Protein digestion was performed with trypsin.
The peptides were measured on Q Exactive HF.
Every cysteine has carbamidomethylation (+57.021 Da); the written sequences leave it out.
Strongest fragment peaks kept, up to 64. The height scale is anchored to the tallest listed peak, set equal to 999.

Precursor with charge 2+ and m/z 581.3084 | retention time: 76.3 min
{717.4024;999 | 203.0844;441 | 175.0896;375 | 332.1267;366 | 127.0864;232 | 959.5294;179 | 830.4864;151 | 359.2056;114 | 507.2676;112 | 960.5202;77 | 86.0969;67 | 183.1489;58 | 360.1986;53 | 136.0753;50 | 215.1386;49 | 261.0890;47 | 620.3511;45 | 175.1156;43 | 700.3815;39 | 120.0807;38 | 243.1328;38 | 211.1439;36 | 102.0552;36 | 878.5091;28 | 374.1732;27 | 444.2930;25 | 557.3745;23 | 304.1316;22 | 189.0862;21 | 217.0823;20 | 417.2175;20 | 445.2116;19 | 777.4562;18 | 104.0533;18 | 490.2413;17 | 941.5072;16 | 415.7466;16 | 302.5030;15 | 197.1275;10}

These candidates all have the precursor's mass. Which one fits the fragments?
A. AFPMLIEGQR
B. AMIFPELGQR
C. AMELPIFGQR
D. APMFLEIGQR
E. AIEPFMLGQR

C, sequence AMELPIFGQR.

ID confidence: very strong
Ion assignments:
  86.0969 Imm-L/I
  102.0552 Imm-E
  104.0533 Imm-M
  120.0807 Imm-F
  175.0896 a2
  183.1489 int. LP-CO
  203.0844 b2
  211.1439 int. LP
  215.1386 int. EL-CO
  243.1328 int. EL
  261.0890 int. ME
  304.1316 a3
  332.1267 b3
  359.2056 y6^2
  360.1986 y3
  374.1732 int. MEL
  415.7466 y7^2
  417.2175 a4
  445.2116 b4
  490.2413 y4-NH3
  507.2676 y4
  620.3511 y5
  700.3815 y6-NH3
  717.4024 y6
  830.4864 y7
  959.5294 y8